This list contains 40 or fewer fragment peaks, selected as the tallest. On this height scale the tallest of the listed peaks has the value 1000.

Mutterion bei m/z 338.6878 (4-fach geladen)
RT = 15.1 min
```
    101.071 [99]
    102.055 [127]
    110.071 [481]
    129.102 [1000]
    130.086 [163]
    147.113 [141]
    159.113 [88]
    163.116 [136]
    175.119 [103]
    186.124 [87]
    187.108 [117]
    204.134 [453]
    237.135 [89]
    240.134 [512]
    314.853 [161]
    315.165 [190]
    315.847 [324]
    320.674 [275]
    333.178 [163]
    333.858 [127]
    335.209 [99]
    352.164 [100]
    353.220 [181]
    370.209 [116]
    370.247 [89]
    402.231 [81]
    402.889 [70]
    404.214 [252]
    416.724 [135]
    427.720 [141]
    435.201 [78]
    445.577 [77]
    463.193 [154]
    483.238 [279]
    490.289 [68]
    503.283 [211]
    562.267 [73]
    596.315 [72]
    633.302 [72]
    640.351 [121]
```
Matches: {"QKLQDVHVAEGK": "99%"}
Mods: none
Formula: C58H98N18O19
Error: -2.6 ppm
Share of listed intensity explained: 74%
Protein match: Myosin light chain kinase, smooth muscle (MYLK, Q15746)
Location: 1102-1113
Precursor neutral mass: 1350.722 Da
Order not fixed by the main ion series: Q1-L3
Fragment annotation:
101.071  a1
102.055  Imm-E
110.071  Imm-H
129.102  y1-H2O
130.086  y1-NH3
147.113  y1
186.124  y2-H2O
187.108  y2-NH3
204.134  y2
237.135  internal VH
240.134  b2-NH3
315.165  y3-H2O
320.674  y6²⁺
333.178  y3
352.164  internal DVH
353.220  b3-NH3
370.209  y7²⁺
370.247  b3
404.214  y4
416.724  b7-NH3²⁺
427.720  y8²⁺
483.238  y9-NH3²⁺
503.283  y5

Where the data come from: In terms of species, the sample is from Homo sapiens. Protease: trypsin. The technique used to fragment the peptides was HCD.